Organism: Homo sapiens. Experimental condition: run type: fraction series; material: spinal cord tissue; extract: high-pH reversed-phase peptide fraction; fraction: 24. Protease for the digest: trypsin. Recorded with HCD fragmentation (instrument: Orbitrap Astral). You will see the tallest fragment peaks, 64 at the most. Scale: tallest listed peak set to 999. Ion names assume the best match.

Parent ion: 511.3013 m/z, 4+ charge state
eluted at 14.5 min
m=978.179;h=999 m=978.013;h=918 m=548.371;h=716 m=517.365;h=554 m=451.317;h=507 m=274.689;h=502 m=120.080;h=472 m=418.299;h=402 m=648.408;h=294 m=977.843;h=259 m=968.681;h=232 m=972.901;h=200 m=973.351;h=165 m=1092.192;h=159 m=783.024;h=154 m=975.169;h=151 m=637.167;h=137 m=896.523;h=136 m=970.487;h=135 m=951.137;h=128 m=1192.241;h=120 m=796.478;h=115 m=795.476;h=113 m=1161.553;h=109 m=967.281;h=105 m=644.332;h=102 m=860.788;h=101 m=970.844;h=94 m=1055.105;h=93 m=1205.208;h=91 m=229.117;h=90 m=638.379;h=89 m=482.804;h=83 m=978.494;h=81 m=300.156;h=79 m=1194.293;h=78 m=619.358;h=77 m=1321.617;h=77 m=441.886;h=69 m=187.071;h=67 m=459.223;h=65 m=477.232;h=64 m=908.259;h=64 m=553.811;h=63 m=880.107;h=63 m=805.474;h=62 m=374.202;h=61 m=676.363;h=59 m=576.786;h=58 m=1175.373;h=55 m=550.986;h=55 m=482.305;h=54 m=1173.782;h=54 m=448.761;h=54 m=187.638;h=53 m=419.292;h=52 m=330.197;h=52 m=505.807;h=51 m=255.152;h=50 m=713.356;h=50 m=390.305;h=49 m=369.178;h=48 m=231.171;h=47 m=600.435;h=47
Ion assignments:
120.08  Imm-F
274.69  y2++
300.16  internal IGE
390.31  a1
418.30  b1
451.32  y1
477.23  internal FTID
517.37  b2
548.37  y2
648.41  b3
795.48  b4
796.48  b4 iso1
805.47  y5
896.52  b5
Best match: (+304.21)-IVMFTIDIGEAPK(+304.21) (prob. 0.99)
PTMs: a TMTpro tag on the N-terminus and a TMTpro tag on K13 | Precursor error: -0.9 ppm | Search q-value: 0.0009 | Protein: Transmembrane emp24 domain-containing protein 2 (TMED2, Q15363) | Residues the ladder does not order: I6-I8, G9-A11